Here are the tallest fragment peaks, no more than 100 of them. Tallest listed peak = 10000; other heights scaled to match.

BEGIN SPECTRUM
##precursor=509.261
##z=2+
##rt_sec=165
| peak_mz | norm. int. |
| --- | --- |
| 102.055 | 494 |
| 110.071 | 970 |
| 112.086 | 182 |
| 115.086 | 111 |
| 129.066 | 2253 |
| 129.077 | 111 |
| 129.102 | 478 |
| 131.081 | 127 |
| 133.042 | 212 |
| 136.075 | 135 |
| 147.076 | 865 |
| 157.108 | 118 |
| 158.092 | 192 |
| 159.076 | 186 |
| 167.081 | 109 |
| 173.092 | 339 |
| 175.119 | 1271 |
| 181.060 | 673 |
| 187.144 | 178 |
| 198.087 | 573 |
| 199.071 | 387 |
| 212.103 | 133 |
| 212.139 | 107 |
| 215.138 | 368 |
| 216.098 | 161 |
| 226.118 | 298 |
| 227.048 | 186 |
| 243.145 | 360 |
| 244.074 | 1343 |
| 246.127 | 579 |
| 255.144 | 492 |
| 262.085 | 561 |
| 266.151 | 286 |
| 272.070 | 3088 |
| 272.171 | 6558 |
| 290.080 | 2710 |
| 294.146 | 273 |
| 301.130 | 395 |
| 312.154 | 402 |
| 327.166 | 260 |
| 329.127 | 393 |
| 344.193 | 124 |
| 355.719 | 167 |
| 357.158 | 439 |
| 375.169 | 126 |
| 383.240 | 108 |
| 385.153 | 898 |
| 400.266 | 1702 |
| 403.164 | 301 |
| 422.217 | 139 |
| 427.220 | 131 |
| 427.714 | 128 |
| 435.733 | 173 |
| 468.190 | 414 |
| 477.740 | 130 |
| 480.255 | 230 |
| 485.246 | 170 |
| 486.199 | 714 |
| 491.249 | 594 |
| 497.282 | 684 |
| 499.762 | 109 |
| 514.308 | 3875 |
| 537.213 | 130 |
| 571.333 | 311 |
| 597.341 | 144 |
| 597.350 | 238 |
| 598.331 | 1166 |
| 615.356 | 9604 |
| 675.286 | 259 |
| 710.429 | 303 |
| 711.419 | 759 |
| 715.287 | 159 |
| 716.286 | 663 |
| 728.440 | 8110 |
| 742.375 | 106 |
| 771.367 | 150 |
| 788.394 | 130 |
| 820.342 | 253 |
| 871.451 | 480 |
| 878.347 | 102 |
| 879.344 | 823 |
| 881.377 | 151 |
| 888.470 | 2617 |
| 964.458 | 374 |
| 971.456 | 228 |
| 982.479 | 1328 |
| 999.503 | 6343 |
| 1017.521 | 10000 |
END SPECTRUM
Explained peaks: [(175.119, "y1 +R"), (272.171, "y2 +P"), (400.266, "y3 +K"), (514.308, "y4 +N"), (615.356, "y5 +T"), (728.440, "y6 +L"), (888.470, "y7 +C(cam)"), (290.080, "b2 +EC(cam)"), (403.164, "b3 +L"), (157.108, "y1-H2O"), (158.092, "y1-NH3"), (255.144, "y2-NH3"), (383.240, "y3-NH3"), (497.282, "y4-NH3"), (597.350, "y5-H2O"), (598.331, "y5-NH3"), (710.429, "y6-H2O"), (711.419, "y6-NH3"), (355.719, "y6-H2O++"), (871.451, "y7-NH3"), (435.733, "y7-H2O++"), (272.070, "b2-H2O"), (385.153, "b3-H2O"), (486.199, "b4-H2O"), (102.055, "a1"), (262.085, "a2"), (375.169, "a3"), (187.144, "internal LT-CO"), (198.087, "internal TN-H2O"), (215.138, "internal LT"), (216.098, "internal TN"), (243.145, "internal NK"), (344.193, "internal TNK"), (112.086, "Imm-R-NH3"), (133.042, "Imm-C(cam)")]
Possible peptides:
1. EC(cam)LTNKPR | 99%
Formula: C41H72N14O14S
Calculated mass: 1016.5073 Da
Bond coverage: 7 of 7
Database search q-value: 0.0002
Stretches of unproven order: none

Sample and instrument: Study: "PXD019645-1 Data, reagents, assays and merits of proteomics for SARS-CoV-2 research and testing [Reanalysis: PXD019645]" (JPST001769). The digest was prepared with trypsin. The measurements were made on Orbitrap Fusion Lumos.